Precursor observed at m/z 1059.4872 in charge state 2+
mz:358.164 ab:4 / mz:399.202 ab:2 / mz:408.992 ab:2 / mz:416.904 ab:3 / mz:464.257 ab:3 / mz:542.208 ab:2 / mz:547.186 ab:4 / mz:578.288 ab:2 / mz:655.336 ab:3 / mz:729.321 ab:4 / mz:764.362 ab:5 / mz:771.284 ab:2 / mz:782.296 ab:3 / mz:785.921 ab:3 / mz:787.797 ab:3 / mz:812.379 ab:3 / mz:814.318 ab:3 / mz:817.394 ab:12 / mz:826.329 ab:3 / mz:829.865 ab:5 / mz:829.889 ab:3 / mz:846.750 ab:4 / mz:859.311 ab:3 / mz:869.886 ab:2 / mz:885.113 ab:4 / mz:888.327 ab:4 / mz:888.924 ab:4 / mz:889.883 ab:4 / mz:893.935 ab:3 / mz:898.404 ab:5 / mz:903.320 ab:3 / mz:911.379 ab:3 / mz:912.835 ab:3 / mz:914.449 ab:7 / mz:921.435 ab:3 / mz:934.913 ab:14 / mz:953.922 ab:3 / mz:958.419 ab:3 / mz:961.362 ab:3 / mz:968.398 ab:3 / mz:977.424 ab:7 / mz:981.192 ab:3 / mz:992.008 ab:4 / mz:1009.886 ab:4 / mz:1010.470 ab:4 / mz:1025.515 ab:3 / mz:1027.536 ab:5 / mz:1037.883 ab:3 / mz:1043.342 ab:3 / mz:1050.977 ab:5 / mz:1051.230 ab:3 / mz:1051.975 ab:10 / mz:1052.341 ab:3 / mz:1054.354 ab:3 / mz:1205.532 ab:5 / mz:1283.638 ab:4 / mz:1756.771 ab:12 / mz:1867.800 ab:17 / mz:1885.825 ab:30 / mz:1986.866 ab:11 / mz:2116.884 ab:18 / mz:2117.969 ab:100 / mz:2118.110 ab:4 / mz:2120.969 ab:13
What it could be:
* FVDEHTLALDC[Carbamidomethyl]PDGSVETL	0.85
* none of these	0.15
Molecular formula: C91H140N22O34S | Precursor error: -1.2 ppm | Share of listed intensity explained: 49% | Bond coverage: 7 of 18 | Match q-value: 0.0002 | From protein: Soluble pyridine nucleotide transhydrogenase (sthA, Q8X727) | Taxon: Escherichia coli | Precursor neutral mass: 2116.960 Da | Termini: one end was not made by the enzyme
What each peak is:
729.321  b6
817.394  y8
869.886  b16-H2O^2
977.424  y9
1050.977  p-NH3^2
1205.532  y11
1756.771  b16
1867.800  b17-H2O
1885.825  b17
1986.866  b18
2117.969  p

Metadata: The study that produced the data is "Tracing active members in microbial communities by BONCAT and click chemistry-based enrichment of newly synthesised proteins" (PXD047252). Organisms in this study: Saccharomyces cerevisiae and Escherichia coli str. K-12 substr. W3110. Conditions of this sample: extract: newly synthesised protein eluate (amino acid-blocked streptavidin beads). The proteins were cleaved with trypsin. Instrument of acquisition: Bruker Daltonics timsTOF series.